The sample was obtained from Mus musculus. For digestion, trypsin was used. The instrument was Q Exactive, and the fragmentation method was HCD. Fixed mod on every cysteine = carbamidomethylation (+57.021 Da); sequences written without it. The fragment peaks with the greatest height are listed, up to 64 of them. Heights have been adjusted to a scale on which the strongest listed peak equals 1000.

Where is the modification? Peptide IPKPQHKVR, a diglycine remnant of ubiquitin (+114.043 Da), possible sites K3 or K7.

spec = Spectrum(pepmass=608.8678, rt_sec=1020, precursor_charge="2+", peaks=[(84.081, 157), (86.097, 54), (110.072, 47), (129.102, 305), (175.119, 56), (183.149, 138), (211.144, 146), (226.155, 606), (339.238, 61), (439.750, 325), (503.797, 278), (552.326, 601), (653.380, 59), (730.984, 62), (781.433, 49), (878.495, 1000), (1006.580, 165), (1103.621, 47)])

The modified residue is K7: IPKPQHK[+114.0429]VR. Take b(3) at 339.238, y(6)^2+ at 439.750 and y(6) at 878.495: this evidence fits K7 and not K3.

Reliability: 0.99
Peak identities: {"imm. K-NH3": 84.081, "imm. L/I": 86.097, "imm. H": 110.072, "y(1)": 175.119, "a(2)": 183.149, "b(2)": 211.144, "internal PK": 226.155, "b(3)": 339.238, "y(6)^2+": 439.750, "y(7)^2+": 503.797, "y(8)^2+": 552.326, "y(4)": 653.380, "y(5)": 781.433, "y(6)": 878.495, "y(7)": 1006.580}